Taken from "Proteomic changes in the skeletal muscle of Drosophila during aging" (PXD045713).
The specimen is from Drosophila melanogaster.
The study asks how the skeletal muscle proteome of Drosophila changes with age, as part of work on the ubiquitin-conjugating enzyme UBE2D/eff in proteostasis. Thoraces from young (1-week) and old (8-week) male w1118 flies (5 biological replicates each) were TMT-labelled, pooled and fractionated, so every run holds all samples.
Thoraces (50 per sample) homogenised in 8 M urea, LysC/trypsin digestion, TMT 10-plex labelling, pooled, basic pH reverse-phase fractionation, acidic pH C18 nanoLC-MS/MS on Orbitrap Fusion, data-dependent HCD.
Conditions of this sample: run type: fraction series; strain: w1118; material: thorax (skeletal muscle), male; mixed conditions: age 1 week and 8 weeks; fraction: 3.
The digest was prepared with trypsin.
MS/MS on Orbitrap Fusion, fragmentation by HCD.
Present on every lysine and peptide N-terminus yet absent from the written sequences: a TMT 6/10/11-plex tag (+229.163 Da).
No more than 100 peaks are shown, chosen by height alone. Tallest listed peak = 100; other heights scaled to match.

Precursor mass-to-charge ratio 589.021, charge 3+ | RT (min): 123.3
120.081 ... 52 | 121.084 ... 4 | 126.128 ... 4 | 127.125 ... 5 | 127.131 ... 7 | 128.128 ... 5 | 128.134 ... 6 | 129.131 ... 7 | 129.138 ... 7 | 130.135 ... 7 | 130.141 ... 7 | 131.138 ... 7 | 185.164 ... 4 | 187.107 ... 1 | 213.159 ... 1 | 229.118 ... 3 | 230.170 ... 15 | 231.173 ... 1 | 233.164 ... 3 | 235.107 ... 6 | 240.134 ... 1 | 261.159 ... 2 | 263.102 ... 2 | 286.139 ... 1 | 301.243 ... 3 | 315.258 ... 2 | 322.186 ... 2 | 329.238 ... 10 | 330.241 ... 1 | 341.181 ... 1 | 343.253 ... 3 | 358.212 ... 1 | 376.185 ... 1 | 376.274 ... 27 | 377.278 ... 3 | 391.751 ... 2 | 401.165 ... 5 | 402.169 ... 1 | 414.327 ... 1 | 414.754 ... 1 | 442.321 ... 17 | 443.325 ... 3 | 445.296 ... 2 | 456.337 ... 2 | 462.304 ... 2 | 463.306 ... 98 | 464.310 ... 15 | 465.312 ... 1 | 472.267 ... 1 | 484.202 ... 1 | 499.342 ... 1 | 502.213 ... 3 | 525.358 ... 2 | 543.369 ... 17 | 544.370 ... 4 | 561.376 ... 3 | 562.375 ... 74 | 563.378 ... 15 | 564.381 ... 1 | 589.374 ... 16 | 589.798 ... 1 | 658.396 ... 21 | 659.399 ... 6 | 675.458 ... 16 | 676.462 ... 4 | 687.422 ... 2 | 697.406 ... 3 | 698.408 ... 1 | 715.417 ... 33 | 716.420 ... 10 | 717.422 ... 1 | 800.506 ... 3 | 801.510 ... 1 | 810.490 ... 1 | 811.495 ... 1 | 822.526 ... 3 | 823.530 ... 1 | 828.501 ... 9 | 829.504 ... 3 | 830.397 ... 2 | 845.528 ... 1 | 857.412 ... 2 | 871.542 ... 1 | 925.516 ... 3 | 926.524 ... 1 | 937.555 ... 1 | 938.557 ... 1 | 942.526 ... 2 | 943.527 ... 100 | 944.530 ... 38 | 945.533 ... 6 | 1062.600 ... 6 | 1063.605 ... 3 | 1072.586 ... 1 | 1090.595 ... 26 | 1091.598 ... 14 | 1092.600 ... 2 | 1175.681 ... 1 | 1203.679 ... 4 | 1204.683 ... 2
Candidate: VITDGLDFLVSK
Confidence in the match: 99%
Modifications: only the fixed ones | Elemental formula: C76[13C]8H139N15[15N]2O23 | Calculated mass: 1764.0439 Da | Matched intensity: 94% | Bonds covered: 11 of 11 | Taxon: Drosophila melanogaster | Measured neutral mass: 1764.041 Da | Order not fixed by the main ion series: none
Peak identities: 376.274 y(1), 463.306 y(2), 562.375 y(3), 675.458 y(4), 822.526 y(5), 937.555 y(6), 329.238 b(1), 442.321 b(2), 543.369 b(3), 658.396 b(4), 715.417 b(5), 828.501 b(6), 943.527 b(7), 1090.595 b(8), 1203.679 b(9), 445.296 y(2)-H2O, 525.358 b(3)-H2O, 697.406 b(5)-H2O, 810.490 b(6)-H2O, 925.516 b(7)-H2O, 1072.586 b(8)-H2O, 301.243 a(1), 414.327 a(2), 687.422 a(5), 800.506 a(6), 1062.600 a(8), 1175.681 a(9), 185.164 LV-CO internal, 187.107 VS internal, 213.159 LV internal, 229.118 LD internal, 233.164 FL-CO internal, 235.107 DF-CO internal, 261.159 FL internal, 263.102 DF internal, 286.139 DGL internal, 376.185 LDF internal, 401.165 DGLD internal, 120.081 Imm-F, 230.170 cleaved tag, 126.128 tag reporter, 127.125 tag reporter, 127.131 tag reporter, 128.128 tag reporter, 128.134 tag reporter, 129.131 tag reporter, 129.138 tag reporter, 130.135 tag reporter, 130.141 tag reporter, 131.138 tag reporter, 121.084 Imm-F iso1, 231.173 cleaved tag iso1, 330.241 b(1) iso1, 377.278 y(1) iso1, 402.169 DGLD internal iso1, 443.325 b(2) iso1, 464.310 y(2) iso1, 465.312 y(2) iso2, 544.370 b(3) iso1, 563.378 y(3) iso1, 564.381 y(3) iso2, 659.399 b(4) iso1, 676.462 y(4) iso1, 698.408 b(5)-H2O iso1, 716.420 b(5) iso1, 717.422 b(5) iso2, 801.510 a(6) iso1, 811.495 b(6)-H2O iso1, 823.530 y(5) iso1, 829.504 b(6) iso1, 926.524 b(7)-H2O iso1, 938.557 y(6) iso1, 944.530 b(7) iso1, 945.533 b(7) iso2, 1063.605 a(8) iso1, 1091.598 b(8) iso1, 1092.600 b(8) iso2, 1204.683 b(9) iso1